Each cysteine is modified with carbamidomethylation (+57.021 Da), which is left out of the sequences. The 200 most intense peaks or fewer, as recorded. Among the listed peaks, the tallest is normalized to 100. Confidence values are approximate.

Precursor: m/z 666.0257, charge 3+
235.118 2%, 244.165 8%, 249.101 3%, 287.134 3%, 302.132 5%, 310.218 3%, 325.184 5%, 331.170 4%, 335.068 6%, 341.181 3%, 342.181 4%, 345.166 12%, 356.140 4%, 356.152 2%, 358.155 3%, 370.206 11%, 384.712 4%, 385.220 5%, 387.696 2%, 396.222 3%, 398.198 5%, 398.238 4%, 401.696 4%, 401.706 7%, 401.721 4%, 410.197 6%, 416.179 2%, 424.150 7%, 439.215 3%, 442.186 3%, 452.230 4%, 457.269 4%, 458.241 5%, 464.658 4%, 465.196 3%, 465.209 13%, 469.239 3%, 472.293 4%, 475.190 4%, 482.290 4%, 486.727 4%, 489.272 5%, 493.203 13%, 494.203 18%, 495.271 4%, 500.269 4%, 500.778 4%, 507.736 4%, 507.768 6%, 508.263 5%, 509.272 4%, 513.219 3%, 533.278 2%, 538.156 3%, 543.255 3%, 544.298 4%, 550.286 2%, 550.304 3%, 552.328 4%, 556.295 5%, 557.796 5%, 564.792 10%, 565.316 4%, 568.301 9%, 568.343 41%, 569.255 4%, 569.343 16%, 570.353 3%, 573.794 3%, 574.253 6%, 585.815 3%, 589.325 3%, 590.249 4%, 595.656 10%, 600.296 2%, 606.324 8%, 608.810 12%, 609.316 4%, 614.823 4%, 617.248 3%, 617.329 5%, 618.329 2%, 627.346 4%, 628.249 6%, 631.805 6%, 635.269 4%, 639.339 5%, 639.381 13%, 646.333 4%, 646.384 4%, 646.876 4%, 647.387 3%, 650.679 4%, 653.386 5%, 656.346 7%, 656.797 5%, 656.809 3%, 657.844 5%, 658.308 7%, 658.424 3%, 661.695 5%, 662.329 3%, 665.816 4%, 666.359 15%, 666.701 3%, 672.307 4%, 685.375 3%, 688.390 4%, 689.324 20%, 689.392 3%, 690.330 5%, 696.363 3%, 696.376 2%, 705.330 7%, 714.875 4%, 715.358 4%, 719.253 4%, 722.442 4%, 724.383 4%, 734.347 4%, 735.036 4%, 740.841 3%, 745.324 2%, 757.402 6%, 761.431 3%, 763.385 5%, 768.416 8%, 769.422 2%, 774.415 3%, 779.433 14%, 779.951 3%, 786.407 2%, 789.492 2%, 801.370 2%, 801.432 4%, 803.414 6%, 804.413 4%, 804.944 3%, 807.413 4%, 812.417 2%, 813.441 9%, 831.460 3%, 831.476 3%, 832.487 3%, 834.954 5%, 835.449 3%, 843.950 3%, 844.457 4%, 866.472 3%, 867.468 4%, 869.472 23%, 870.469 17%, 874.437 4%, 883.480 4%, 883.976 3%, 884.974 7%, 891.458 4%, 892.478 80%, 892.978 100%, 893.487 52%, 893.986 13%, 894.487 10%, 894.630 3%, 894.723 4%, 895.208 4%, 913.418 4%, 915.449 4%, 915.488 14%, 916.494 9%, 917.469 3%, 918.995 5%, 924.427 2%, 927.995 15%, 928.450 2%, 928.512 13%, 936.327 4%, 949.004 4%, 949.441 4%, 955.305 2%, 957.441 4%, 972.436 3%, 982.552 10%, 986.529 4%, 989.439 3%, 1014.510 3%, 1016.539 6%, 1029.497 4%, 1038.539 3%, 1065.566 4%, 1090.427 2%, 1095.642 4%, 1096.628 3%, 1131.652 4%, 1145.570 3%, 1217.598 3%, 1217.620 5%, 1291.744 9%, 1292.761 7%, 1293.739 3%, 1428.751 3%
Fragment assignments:
244.165,y2
568.343,y5
639.381,y6
768.416,y7
384.712,y7(2+)
869.472,y8
982.552,y9
1095.642,y10
1291.744,y12
646.384,y12(2+)
779.433,y14(2+)
843.950,y15(2+)
892.478,y16(2+)
927.995,y17(2+)
439.215,b4
705.330,b6
401.696,b7(2+)
1014.510,b9
507.768,b9(2+)
614.823,b11(2+)
1428.751,b13
714.875,b13(2+)
763.385,b14(2+)
341.181,y3-NH3
834.954,y15-H2O(2+)
883.480,y16-H2O(2+)
918.995,y17-H2O(2+)
986.529,a9
302.132,int. TEA
325.184,int. PLN
396.222,int. APLN
493.203,int. PEEH
653.386,int. PVLLTE
689.324,int. PEEHPV
569.343,y5 isotope
690.330,int. PEEHPV isotope
769.422,y7 isotope
835.449,y15-H2O(2+) isotope
844.457,y15(2+) isotope
870.469,y8 isotope
883.976,y16-H2O(2+) isotope
892.978,y16(2+) isotope
893.487,y16(2+) 2nd isotope
893.986,y16(2+) 3rd isotope
Top hit: (ac)-VAPEEHPVLLTEAPLNPK - 0.85
PTMs: acetylation on the N-terminus; Error: -6.2 ppm; Explained intensity: 44%; Backbone bonds with an ion: 14 of 17; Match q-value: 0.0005; Neutral mass: 1995.055 Da

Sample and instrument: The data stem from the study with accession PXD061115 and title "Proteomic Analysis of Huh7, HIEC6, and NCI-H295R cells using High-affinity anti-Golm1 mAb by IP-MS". Taxon: Homo sapiens. The sample: strain: HIEC-6; treatment: control IgG pull-down; extract: immunoprecipitation. Enzymatic digestion was performed using trypsin. Instrument for these spectra: Bruker Daltonics timsTOF series.